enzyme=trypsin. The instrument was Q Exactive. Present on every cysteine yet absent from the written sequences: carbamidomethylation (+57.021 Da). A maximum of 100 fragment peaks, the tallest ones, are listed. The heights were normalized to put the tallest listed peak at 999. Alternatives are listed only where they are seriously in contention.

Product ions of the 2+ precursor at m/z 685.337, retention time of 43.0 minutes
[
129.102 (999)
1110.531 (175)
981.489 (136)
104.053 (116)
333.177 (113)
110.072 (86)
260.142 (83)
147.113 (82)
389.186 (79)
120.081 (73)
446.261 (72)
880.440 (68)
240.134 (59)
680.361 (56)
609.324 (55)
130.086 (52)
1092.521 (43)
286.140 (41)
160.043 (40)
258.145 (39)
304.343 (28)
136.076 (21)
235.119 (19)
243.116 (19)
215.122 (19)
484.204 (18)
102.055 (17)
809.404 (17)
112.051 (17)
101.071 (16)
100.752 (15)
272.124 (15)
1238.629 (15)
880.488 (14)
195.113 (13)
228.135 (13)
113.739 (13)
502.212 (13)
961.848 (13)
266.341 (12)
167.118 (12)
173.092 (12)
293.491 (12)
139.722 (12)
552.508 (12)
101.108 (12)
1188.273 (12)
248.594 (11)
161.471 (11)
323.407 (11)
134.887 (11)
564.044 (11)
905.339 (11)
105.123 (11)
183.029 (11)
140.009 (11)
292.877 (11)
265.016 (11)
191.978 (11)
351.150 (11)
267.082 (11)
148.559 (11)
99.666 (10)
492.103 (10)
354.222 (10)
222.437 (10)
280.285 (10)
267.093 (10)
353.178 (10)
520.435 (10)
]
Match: MKETAEAYLGEK
Conf.: firm, 99%
PTMs: none
Formula: C59H96N14O21S
Cleavages seen: 10 of 11
Measured neutral mass: 1368.659 Da
Order not shown by the fragments: G10-E11
Peak annotations:
147.113 → y1 +K
333.177 → y3 +GE
446.261 → y4 +L
609.324 → y5 +Y
680.361 → y6 +A
809.404 → y7 +E
880.440 → y8 +A
981.489 → y9 +T
1110.531 → y10 +E
1238.629 → y11 +K
260.142 → b2 +MK
389.186 → b3 +E
129.102 → y1-H2O
130.086 → y1-NH3
258.145 → y2-H2O
1092.521 → y10-H2O
243.116 → b2-NH3
272.124 → internal AEA
101.108 → immonium K
102.055 → immonium E
104.053 → immonium M
136.076 → immonium Y